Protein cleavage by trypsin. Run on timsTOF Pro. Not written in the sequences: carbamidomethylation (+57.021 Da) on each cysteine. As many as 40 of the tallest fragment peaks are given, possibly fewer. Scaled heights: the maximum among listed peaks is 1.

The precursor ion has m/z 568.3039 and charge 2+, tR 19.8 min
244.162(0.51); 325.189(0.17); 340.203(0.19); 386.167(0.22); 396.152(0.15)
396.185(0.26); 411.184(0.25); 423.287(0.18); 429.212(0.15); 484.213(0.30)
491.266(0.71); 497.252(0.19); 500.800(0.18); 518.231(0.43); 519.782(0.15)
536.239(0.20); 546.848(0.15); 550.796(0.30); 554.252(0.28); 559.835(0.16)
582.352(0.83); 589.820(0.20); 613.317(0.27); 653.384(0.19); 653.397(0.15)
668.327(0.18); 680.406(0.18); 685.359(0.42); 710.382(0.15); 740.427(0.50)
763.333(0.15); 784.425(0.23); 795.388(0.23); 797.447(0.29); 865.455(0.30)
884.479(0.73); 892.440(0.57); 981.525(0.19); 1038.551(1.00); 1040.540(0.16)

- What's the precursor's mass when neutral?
  Applying (m/z − 1.00728) × 2 yields 1134.593 Da.

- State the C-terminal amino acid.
  Residue: lysine (K).

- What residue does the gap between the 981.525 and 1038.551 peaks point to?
  A residue mass of 57.021, that of glycine (G), matches the observed gap of 57.026.

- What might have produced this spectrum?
  PGPSGSAPQLPK
How sure: almost certain, 99%
Other possibilities: none found

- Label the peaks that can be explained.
  y(2)	244.16
b(5)	396.19
y(10)^2+	491.27
y(11)^2+	519.78
b(7)-18	536.24
b(7)	554.25
y(5)	582.35
y(6)	653.40
y(7)	740.43
y(8)	797.45
y(9)	884.48
b(10)	892.44
y(10)	981.53
y(11)	1038.55

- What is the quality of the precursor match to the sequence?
  By calculation the m/z is 568.3089, which means an error of -8.9 ppm.

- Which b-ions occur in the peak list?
  b5, b7 and b10.

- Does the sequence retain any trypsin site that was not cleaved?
  None were missed.